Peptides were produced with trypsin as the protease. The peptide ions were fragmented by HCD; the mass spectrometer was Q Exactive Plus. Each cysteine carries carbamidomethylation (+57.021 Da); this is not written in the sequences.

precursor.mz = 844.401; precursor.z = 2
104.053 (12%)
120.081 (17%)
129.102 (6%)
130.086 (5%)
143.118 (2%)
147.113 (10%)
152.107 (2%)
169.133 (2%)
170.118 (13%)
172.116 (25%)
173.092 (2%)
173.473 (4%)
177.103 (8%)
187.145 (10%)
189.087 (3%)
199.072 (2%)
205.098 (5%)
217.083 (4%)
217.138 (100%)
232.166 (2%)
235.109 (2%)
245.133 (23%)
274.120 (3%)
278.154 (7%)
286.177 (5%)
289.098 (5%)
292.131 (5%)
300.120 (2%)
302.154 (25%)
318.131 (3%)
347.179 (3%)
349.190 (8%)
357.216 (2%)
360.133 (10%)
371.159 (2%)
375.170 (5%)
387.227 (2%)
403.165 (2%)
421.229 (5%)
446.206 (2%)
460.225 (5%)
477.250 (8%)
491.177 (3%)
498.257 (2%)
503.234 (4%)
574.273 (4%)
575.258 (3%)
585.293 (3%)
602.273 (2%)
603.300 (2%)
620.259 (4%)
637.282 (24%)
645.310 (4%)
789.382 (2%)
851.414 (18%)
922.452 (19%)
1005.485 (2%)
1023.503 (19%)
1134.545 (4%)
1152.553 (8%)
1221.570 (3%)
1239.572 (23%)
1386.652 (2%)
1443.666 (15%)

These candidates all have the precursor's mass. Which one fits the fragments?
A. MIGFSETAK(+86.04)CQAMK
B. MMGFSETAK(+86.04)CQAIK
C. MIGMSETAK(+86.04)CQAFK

It's A: MIGFSETAK(+86.04)CQAMK. Count the b and y ions that match: 14 for A, 1 for B and 5 for C.

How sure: probable
Peak assignments:
* 147.113 = y1 +K
* 278.154 = y2 +M
* 349.190 = y3 +A
* 477.250 = y4 +Q
* 637.282 = y5 +C
* 851.414 = y6 +K(+86.04)
* 922.452 = y7 +A
* 1023.503 = y8 +T
* 1152.553 = y9 +E
* 1239.572 = y10 +S
* 1386.652 = y11 +F
* 1443.666 = y12 +G
* 245.133 = b2 +MI
* 302.154 = b3 +G
* 129.102 = y1-H2O
* 130.086 = y1-NH3
* 460.225 = y4-NH3
* 620.259 = y5-NH3
* 1005.485 = y8-H2O
* 1221.570 = y10-H2O
* 217.138 = a2
* 173.092 = int(TA)
* 177.103 = int(GF-CO)
* 189.087 = int(SE-CO)
* 199.072 = int(SE-H2O)
* 205.098 = int(GF)
* 217.083 = int(SE)
* 235.109 = int(FS)
* 274.120 = int(GFS-H2O)
* 286.177 = int(AK(+86.04))
* 289.098 = int(CQ)
* 292.131 = int(GFS)
* 300.120 = int(SET-H2O)
* 318.131 = int(SET)
* 347.179 = int(K(+86.04)C-CO)
* 360.133 = int(CQA)
* 375.170 = int(K(+86.04)C)
* 387.227 = int(TAK(+86.04))
* 446.206 = int(AK(+86.04)C)
* 491.177 = int(CQAM)
* 503.234 = int(K(+86.04)CQ)
* 104.053 = immonium M
* 120.081 = immonium F